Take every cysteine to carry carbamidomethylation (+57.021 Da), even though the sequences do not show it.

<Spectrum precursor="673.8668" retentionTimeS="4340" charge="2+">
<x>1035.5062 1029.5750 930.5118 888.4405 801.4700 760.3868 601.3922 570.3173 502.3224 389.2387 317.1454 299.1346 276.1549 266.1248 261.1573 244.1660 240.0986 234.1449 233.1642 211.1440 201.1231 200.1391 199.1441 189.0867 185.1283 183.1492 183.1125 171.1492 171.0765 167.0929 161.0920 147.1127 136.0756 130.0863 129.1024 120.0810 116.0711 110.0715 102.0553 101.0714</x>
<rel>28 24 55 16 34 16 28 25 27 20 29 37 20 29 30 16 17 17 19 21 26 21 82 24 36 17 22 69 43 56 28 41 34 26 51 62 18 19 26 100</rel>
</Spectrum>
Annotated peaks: y1+ +K = 147.1127 | y2+ +N = 261.1573 | y6+ = 760.3868 | y7+ +Q = 888.4405 | y8+ +F = 1035.5062 | b2+ +VV = 199.1441 | y1-H2O+ = 129.1024 | y1-NH3+ = 130.0863 | a2+ = 171.1492 | Imm-Q = 101.0714 | Imm-E = 102.0553 | Imm-F = 120.0810
Match: VVIFQQEIENK (0.90)
Matched intensity: 42%
Cleavages seen: 6 of 10
Observed mass: 1345.719 Da
Order not fixed by the main ion series: Q6-E9
Apparently also in the isolation window: STQVEAEVLLEK (2+), giving b2+ = 189.0867 | y2+ = 276.1549 | b3+ = 317.1454 | y3+ = 389.2387 | y4+ = 502.3224 | y5+ = 601.3922 | y7+ = 801.4700 | y8+ = 930.5118

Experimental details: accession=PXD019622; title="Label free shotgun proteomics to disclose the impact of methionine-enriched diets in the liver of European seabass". The sample was prepared from Dicentrarchus labrax. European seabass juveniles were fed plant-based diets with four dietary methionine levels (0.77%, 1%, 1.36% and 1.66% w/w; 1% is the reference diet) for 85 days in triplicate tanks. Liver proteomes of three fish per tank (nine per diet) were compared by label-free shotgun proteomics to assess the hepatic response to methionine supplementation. Experimental condition: material: liver; time: 85 days of feeding. The digestion used trypsin. Instrument = Q Exactive.